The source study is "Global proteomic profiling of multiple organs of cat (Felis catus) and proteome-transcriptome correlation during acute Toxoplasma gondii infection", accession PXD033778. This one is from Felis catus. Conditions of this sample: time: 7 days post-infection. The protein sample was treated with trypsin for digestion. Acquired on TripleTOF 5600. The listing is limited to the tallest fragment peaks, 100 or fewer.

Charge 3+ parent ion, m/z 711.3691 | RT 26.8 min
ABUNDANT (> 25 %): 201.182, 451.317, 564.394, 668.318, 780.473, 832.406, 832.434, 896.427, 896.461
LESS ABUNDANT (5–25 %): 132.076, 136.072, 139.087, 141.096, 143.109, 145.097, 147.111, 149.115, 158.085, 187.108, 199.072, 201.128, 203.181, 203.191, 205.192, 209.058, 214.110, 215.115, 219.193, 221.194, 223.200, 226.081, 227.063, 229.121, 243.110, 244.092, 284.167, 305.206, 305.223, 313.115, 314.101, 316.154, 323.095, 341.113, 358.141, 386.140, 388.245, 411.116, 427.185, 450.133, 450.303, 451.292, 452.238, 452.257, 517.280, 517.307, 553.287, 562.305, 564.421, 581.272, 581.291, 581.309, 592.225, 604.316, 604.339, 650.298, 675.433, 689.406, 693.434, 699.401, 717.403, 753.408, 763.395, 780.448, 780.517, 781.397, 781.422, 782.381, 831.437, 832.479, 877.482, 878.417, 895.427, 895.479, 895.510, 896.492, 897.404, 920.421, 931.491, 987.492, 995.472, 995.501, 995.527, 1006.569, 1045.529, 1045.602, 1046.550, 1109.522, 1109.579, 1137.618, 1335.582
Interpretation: (itraq8)-M(ox)ESLDVNQDSELK(itraq8)
How sure: 99%
Mods: an iTRAQ 8-plex tag on the N-terminus, oxidation on M1 and an iTRAQ 8-plex tag on K13; Chemical formula: C75[13C]14H150N22[15N]2O33S; Calculated mass: 2131.0928 Da; Explained intensity: 40%; Bonds covered: 11 of 12; Taxon: Felis catus; Measured neutral mass: 2131.085 Da; Residues the ladder does not order: N7-Q8
Ion assignments: y1 (451.317), y2 (564.394), y3 (693.434), y4 (780.473), y5 (895.510), y7 (1137.618), b1 (452.257), b2 (581.291), b3 (668.318), b4 (781.397), b5 (896.427), b6 (995.501), y3-H2O (675.433), y5-H2O (877.482), y12-NH3 2+ (832.434), b4-CH4SO (717.403), b4-H2O (763.395), b5-H2O (878.417), b9-NH3 (1335.582), a2 (553.287), a4 (753.408)